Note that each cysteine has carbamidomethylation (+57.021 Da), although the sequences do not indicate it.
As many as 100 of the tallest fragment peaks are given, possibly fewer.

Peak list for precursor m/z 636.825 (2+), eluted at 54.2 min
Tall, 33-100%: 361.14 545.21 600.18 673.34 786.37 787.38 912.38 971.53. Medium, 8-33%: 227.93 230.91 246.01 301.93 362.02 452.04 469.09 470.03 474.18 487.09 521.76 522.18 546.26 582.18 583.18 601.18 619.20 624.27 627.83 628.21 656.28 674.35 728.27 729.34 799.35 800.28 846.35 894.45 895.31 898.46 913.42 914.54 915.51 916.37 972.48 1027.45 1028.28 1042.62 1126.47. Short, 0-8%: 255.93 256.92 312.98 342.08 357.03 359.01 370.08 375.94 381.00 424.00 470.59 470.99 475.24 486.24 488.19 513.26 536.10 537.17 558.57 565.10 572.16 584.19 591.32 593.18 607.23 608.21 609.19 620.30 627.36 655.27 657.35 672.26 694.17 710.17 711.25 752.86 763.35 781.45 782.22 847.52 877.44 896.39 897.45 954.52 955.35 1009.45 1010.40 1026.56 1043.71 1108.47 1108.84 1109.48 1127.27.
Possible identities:
1. N(deam)DAGQIQALDVK 98%
Chemical formula: C53H89N15O21
Intensity explained: 80%
Bond coverage: 10 of 11
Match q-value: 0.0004
Observed mass: 1271.635 Da
Stretches of unproven order: N1-D2
Assigned peaks:
  230.91 b2
  246.01 y2
  301.93 b3
  342.08 b4-NH3
  359.01 b4
  361.14 y3
  362.02 y3 isotope
  469.09 b5-H2O
  470.03 b5-NH3
  474.18 y4
  475.24 y4 isotope
  486.24 y9 2+
  487.09 b5
  488.19 b5 isotope
  521.76 y10 2+
  545.21 y5
  546.26 y5 isotope
  572.16 a6
  582.18 b6-H2O
  583.18 b6-NH3
  584.19 b6-NH3 isotope
  600.18 b6
  601.18 b6 isotope
  627.83 precursor-H2O 2+
  655.27 y6-H2O
  656.28 y6-NH3
  657.35 y6-NH3 isotope
  673.34 y6
  674.35 y6 isotope
  710.17 b7-H2O
  711.25 b7-NH3
  728.27 b7
  729.34 b7 isotope
  782.22 b8-NH3
  786.37 y7
  787.38 y7 isotope
  799.35 b8
  800.28 b8 isotope
  894.45 b9-H2O
  895.31 b9-NH3
  912.38 b9
  913.42 b9 isotope
  914.54 y8
  954.52 y9-NH3
  971.53 y9
  972.48 y9 isotope
  1009.45 b10-H2O
  1010.40 b10-NH3
  1027.45 b10
  1028.28 b10 isotope
  1042.62 y10
  1043.71 y10 isotope
  1108.47 b11-H2O
  1109.48 b11-NH3
  1126.47 b11

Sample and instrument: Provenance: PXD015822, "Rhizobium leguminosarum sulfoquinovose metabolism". Source organism: Rhizobium cf. leguminosarum. Conditions of this sample: material: whole cell lysate; treatment: sulfoquinovose. Digestion protease: trypsin. Fragmentation was carried out by CID, with LTQ Orbitrap Elite as the instrument. MS2 resolution: low (0.5 m/z tolerance).